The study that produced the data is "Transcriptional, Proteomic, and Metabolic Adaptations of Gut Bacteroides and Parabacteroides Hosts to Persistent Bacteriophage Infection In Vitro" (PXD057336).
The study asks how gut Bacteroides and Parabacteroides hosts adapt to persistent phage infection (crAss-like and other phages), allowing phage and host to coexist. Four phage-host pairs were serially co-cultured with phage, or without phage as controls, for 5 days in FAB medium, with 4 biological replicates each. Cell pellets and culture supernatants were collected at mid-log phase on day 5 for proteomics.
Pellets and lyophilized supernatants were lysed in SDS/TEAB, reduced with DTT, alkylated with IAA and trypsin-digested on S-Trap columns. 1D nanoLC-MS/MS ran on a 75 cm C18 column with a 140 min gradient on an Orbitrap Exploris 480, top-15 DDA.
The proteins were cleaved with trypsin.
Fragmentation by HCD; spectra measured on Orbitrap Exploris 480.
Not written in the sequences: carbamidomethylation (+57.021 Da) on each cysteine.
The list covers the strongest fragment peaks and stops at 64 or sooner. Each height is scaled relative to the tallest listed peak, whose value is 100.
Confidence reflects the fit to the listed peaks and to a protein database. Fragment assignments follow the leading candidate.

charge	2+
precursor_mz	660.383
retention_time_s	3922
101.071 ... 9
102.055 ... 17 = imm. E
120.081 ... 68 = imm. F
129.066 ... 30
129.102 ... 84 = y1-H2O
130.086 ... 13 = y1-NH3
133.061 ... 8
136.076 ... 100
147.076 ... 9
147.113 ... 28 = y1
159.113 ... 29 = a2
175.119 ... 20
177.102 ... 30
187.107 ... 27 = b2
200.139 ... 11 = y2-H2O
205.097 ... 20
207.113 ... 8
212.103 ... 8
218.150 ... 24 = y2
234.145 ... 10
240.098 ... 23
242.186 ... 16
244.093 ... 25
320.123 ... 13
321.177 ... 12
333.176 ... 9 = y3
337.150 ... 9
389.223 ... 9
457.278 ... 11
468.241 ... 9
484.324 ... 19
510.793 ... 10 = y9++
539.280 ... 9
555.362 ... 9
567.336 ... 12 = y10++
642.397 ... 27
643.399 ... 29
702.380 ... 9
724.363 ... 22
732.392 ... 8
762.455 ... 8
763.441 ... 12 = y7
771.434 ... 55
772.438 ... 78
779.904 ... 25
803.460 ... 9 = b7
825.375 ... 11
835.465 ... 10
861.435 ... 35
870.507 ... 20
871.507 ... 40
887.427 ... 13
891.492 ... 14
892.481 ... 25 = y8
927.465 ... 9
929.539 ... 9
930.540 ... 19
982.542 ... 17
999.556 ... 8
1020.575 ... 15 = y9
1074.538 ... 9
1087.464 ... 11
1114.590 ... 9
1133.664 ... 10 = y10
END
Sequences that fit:
1. SVLKEFVLAN[Deamidated]AK (very strong)
Modifications: deamidation on N10 | Intensity explained: 31% | Bond coverage: 8 of 11 | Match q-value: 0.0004 | Observed mass: 1318.751 Da